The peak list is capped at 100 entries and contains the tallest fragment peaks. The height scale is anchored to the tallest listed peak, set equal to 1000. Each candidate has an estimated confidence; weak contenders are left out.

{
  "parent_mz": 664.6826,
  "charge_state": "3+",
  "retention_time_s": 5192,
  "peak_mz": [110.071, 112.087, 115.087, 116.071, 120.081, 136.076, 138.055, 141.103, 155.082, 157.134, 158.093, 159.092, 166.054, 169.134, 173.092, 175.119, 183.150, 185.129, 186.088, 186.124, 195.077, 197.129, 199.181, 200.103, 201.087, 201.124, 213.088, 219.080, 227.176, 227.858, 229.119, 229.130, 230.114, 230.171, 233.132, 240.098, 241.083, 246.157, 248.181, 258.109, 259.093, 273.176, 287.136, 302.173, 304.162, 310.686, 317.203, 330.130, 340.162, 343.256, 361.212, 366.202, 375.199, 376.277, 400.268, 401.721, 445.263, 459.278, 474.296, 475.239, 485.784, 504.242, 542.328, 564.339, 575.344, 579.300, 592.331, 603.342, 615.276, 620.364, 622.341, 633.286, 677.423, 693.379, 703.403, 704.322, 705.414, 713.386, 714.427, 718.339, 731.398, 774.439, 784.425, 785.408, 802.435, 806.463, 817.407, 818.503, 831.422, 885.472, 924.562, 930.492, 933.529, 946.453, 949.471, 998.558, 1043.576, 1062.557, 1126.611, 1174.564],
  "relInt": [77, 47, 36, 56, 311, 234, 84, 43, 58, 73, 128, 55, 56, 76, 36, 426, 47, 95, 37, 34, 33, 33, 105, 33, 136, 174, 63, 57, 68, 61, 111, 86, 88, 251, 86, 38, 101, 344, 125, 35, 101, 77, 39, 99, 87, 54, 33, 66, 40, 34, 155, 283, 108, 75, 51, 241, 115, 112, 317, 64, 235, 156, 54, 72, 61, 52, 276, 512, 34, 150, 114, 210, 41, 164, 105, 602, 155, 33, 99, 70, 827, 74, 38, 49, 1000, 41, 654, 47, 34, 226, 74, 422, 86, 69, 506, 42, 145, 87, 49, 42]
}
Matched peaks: 802.435 = b5, 731.398 = b4, 817.407 = y7, 704.322 = y6, 603.342 = b3, 949.471 = b6, 175.119 = y1, 930.492 = y8, 246.157 = y2, 474.296 = b2, 230.171 = cleaved tag, 885.472 = b6-CH4SO, 633.286 = y5, 504.242 = y4, 361.212 = b1, 1043.576 = y9, 201.087 = int AE, 158.093 = y1-NH3, 375.199 = y3, 199.181 = int IL-CO, 703.403 = a4, 259.093 = int EE, 241.083 = int EE-H2O, 185.129 = int LA, 230.114 = int EQ-CO, 1062.557 = b7, 229.130 = y2-NH3, 774.439 = a5, 157.134 = int LA-CO, 227.176 = int IL, 330.130 = int AEE, 575.344 = a3, 219.080 = int AM(+15.99), 1126.611 = y10-CH4SO, 785.408 = b5-NH3, 112.087 = Imm-R-NH3, 998.558 = b7-CH4SO, 240.098 = int EQ-H2O, 784.425 = b5-H2O, 173.092 = int AE-CO, 258.109 = int EQ, 615.276 = y5-H2O, 200.103 = int QA, 713.386 = b4-H2O
Peptide: (+229.16)-MLEQAM(+15.99)ILLAEEEAR (99%)
Molecular formula: C82[13C]4H147N20[15N]O28S2 | Monoisotopic mass: 1991.0270 Da | Explained intensity: 63% | Bonds covered: 14 of 14 | Protein match: IP13321p (Dmel\CG15784, Q9W4C1) | Location: 66-80 | Organism: Drosophila melanogaster

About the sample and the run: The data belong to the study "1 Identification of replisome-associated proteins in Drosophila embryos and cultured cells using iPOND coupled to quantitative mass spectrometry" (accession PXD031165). Sample source (organism): Drosophila melanogaster. The sample: extract: iPOND streptavidin pull-down of EdU-labelled nascent chromatin; multiplexed conditions: EdU pulse and thymidine chase replicates. The enzyme used for digestion was trypsin. Spectra were acquired by HCD fragmentation.